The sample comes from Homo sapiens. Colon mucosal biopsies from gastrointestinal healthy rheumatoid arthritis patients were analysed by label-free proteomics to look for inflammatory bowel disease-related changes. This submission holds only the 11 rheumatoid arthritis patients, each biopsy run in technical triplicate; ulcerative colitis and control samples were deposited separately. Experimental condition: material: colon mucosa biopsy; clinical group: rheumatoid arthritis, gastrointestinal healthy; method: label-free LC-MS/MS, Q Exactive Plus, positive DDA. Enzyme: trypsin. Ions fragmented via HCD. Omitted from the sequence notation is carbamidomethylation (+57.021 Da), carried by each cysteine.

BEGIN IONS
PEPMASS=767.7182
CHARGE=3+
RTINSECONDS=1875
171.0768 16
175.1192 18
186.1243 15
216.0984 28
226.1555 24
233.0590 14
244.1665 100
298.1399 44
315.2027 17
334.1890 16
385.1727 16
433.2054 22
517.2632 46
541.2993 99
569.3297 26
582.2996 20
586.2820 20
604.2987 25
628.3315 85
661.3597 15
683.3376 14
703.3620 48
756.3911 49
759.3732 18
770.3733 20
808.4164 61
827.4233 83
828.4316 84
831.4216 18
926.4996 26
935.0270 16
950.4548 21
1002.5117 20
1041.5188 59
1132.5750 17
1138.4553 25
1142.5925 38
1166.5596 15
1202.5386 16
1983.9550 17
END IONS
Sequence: KTESASVQGR[Deamidated]NTDVAQSPEAPK - tentative, 45% / KTESASVQGRN[Deamidated]TDVAQSPEAPK - tentative, 40% / KTESASVQ[Deamidated]GRNTDVAQSPEAPK - speculative, 5%
The peaks do not settle the modification site.
Protein's organism: Homo sapiens
Assigned peaks under the best match:
244.1665	y2
315.2027	y3
541.2993	y5
628.3315	y6
756.3911	y7
827.4233	y8
926.4996	y9
1041.5188	y10
517.2632	b5
604.2987	b6
703.3620	b7
831.4216	b8
226.1555	y2-H2O
586.2820	b6-H2O
216.0984	int(NT)
298.1399	int(PEA)
385.1727	int(SPEA)
828.4316	y8 iso1